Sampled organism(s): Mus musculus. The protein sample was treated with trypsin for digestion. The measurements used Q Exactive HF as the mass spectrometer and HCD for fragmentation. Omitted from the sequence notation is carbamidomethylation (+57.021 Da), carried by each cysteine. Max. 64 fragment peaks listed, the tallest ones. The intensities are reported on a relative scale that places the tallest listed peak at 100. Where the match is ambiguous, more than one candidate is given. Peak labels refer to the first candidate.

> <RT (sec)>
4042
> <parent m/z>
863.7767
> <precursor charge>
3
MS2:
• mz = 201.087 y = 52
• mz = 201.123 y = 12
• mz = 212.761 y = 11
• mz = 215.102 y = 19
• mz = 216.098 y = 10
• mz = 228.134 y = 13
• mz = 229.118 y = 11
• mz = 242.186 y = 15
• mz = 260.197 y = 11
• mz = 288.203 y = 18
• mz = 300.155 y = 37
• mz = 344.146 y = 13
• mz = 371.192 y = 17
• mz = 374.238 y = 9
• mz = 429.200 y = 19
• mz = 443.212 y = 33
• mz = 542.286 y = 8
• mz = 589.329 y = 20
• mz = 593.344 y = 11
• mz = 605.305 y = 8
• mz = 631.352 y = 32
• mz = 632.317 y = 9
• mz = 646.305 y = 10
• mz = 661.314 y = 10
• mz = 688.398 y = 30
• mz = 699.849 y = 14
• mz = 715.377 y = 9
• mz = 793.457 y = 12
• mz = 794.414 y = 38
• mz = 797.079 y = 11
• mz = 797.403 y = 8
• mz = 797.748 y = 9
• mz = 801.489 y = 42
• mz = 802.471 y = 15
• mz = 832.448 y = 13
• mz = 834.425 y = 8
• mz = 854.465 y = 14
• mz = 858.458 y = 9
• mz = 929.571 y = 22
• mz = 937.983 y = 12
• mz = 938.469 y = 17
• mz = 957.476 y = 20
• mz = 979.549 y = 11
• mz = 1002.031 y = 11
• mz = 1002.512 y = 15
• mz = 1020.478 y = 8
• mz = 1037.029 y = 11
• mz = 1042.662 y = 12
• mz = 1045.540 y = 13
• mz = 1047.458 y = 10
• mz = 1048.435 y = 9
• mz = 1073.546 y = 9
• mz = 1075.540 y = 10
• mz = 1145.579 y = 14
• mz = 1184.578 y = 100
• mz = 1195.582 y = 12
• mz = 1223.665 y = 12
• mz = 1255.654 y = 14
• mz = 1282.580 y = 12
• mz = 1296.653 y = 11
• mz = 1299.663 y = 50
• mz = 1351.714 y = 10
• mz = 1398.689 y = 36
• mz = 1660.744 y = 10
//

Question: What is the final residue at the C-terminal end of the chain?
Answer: K (lysine).

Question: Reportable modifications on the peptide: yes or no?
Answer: No, none.

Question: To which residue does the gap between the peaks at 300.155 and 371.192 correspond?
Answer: Between the peaks lies a gap of 71.037, matching alanine (A), for which the residue mass is 71.037.

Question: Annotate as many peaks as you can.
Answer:
ion	m/z
y2	260.197
y3	374.238
y5	589.329
y6	688.398
y7	801.489
y8	929.571
y9	1042.662
y16++	937.983
y17++	1002.031
y18++	1045.540
y20++	1145.579
y21+++	797.079
b2	201.087
b3	300.155
b4	371.192
b10	1047.458
b15	1660.744
y2-H2O	242.186
y18-NH3++	1037.029
b8-H2O++	429.200

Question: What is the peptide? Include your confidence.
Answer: AEVAESKCGDLEEELKIVTNNLK (0.99)